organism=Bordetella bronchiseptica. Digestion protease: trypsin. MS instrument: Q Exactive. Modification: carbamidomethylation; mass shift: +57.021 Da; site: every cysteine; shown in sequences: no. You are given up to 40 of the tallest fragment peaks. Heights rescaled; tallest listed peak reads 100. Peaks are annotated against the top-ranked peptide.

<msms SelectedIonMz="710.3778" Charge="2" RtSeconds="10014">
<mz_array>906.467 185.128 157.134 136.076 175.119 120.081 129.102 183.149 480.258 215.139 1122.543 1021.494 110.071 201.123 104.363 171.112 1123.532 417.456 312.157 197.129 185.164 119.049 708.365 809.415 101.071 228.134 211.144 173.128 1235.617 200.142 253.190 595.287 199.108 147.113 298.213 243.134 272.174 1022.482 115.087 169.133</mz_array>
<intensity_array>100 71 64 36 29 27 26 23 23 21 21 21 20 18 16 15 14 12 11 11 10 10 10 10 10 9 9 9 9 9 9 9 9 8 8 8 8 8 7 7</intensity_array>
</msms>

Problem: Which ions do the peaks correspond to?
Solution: 136.076: Y immonium, 157.134: a2, 171.112: internal PT-CO, 175.119: y1, 185.128: b2, 197.129: internal LT-H2O, 199.108: internal PT, 215.139: internal LT, 298.213: b3, 480.258: y4, 595.287: y5, 708.365: y6, 809.415: y7, 906.467: y8, 1021.494: y9, 1122.543: y10, 1235.617: y11

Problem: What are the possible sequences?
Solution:
- ALLTDPTLDAAYR [0.99]

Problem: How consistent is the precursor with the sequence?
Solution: The calculated m/z comes out at 710.3775, for an error of +0.4 ppm.

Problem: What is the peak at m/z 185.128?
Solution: The ion observed at m/z 185.128 is b2. It represents the first 2 residues (AL), charge 1+.